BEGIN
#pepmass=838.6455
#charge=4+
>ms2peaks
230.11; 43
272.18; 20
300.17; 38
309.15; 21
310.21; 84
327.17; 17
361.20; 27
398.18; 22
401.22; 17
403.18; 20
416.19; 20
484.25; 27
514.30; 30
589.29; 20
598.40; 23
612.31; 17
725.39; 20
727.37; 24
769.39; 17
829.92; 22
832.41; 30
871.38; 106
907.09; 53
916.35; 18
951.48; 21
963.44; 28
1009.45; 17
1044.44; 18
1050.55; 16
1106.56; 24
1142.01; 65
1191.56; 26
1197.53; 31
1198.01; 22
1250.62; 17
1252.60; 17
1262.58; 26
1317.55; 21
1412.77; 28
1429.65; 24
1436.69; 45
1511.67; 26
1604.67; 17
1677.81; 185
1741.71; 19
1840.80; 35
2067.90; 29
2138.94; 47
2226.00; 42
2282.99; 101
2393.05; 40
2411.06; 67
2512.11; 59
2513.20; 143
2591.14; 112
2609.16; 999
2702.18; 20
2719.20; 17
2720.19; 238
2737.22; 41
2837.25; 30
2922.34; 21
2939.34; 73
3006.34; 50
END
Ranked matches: {"ITIWTQPTQGSANLVHDATSWQC[Carbamidomethyl]EHEWR": "99%"}
PTMs: carbamidomethylation on C23 | Molecular formula: C147H215N43O46S | Monoisotopic mass: 3350.5527 Da | Mass error: +0.1 ppm | Share of listed intensity explained: 70% | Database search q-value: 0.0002
Fragment assignments: [(230.11, "int(TQ)"), (272.18, "int(IW-CO)"), (300.17, "int(IW)"), (309.15, "int(TQP-H2O)"), (310.21, "b3-H2O+"), (327.17, "int(TQP)"), (361.20, "y2+"), (398.18, "int(WTQ-H2O)"), (401.22, "int(TIW)"), (416.19, "int(WTQ)"), (514.30, "b4+"), (725.39, "b6-H2O+"), (871.38, "y13++"), (916.35, "y6+"), (1044.44, "y7+"), (1142.01, "y19++"), (1197.53, "y20-NH3++"), (1317.55, "y9+"), (1604.67, "y12+"), (1741.71, "y13+"), (1840.80, "y14+"), (2067.90, "y16+"), (2138.94, "y17+"), (2226.00, "y18+"), (2282.99, "y19+"), (2393.05, "y20-H2O+"), (2411.06, "y20+"), (2512.11, "y21+"), (2591.14, "y22-H2O+"), (2609.16, "y22+"), (2719.20, "y23-H2O+"), (2720.19, "y23-NH3+"), (2737.22, "y23+"), (3006.34, "y25-H2O+")]

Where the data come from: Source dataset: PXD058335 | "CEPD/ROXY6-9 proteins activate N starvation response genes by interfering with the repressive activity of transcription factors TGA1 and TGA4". Sample origin: Arabidopsis thaliana. Conditions of this sample: strain: Col-0; material: root; treatment: biotin 150 µM, 1 h; extract: streptavidin pull-down of biotinylated proteins. For digestion, trypsin was used. Run on Q Exactive HF. Fragment m/z values are singly charged equivalents where a charge could be assigned, and as recorded otherwise.